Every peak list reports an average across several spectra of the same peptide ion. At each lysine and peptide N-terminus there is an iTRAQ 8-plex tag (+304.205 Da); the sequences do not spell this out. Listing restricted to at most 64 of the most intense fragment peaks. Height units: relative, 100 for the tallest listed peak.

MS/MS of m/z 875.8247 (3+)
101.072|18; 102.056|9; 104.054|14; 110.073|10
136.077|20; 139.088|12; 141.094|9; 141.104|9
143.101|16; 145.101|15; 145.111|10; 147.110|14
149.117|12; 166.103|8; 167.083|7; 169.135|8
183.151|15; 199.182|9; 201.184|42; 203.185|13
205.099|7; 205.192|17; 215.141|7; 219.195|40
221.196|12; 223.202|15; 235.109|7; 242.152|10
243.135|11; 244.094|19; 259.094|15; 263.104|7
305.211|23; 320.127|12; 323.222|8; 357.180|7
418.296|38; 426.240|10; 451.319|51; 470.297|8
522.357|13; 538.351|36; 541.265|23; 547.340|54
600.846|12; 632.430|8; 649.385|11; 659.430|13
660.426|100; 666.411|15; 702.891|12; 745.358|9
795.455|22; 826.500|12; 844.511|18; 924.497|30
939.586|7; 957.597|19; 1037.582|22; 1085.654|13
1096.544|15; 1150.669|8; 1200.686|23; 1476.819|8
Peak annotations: 451.32: y1+ +K | 538.35: y2+ +S | 666.41: y3+ +Q | 795.46: y4+ +E | 924.50: y5+ +E | 1037.58: y6+ +L | 1150.67: y7+ +L | 418.30: b1+ +L | 547.34: b2+ +E | 660.43: b3+ +L | 844.51: b5+ +PS | 957.60: b6+ +L | 1085.65: b7+ +Q | 1200.69: b8+ +D | 649.39: y3-NH3+ | 826.50: b5-H2O+ | 939.59: b6-H2O+ | 632.43: a3+ | 205.10: internal FG | 215.14: internal EL-CO | 235.11: internal DF-CO | 242.15: internal LQ | 243.14: internal EL | 244.09: internal QD | 259.09: internal EE | 263.10: internal DF | 320.13: internal DFG | 357.18: internal LQD | 426.24: internal PSLQ | 541.27: internal PSLQD | 101.07: immonium Q | 102.06: immonium E | 305.21: whole tag
Possible peptides:
1. LELPSLQDFGALLEEQSK | 0.99
Modifications: only the fixed ones | Formula: C104[13C]14H193N27[15N]2O37 | Protein: Pyruvate dehydrogenase E1 component (aceE, P0AFG8) | Order not fixed by the main ion series: P4-S5, F9-A11

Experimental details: Sample origin: Escherichia coli. Ion dissociation was performed by HCD.